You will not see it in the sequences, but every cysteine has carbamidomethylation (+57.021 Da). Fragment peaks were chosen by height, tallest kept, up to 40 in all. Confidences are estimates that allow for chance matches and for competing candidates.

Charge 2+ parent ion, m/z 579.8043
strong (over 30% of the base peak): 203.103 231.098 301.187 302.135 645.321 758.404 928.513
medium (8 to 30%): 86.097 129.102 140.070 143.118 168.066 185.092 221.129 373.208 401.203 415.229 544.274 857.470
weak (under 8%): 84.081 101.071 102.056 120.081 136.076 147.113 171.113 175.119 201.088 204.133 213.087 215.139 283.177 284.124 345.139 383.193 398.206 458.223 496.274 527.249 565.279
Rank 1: TEAVITENPGK (very strong)
Elemental formula: C49H83N13O19
Calculated monoisotopic mass: 1157.5928 Da
Mass error: +1.1 ppm
Order taken from the database: T1-E2
Labelled peaks:
* 84.081 = K-NH3 immonium
* 86.097 = L/I immonium
* 102.056 = E immonium
* 129.102 = y1-H2O
* 143.118 = int(AV-CO)
* 147.113 = y1
* 171.113 = int(AV)
* 201.088 = int(EA)
* 203.103 = a2
* 204.133 = y2
* 213.087 = b2-H2O
* 215.139 = int(IT)
* 231.098 = b2
* 283.177 = y3-H2O
* 284.124 = b3-H2O
* 301.187 = y3
* 302.135 = b3
* 345.139 = int(TEN)
* 373.208 = a4
* 383.193 = b4-H2O
* 398.206 = y4-NH3
* 401.203 = b4
* 415.229 = y4
* 458.223 = int(ITEN)
* 496.274 = b5-H2O
* 527.249 = y5-NH3
* 544.274 = y5
* 645.321 = y6
* 758.404 = y7
* 857.470 = y8
* 928.513 = y9

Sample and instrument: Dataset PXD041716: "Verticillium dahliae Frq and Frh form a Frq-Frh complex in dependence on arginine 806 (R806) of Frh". The material is from Verticillium dahliae JR2. The sample: strain: JR2; material: mycelium; medium: simulated xylem medium; time: 2 days; extract: GFP pull-down eluate. The protease here was trypsin. Analysis was carried out on Q Exactive HF. Where isotope peaks gave a fragment's charge, it was converted to its singly charged m/z.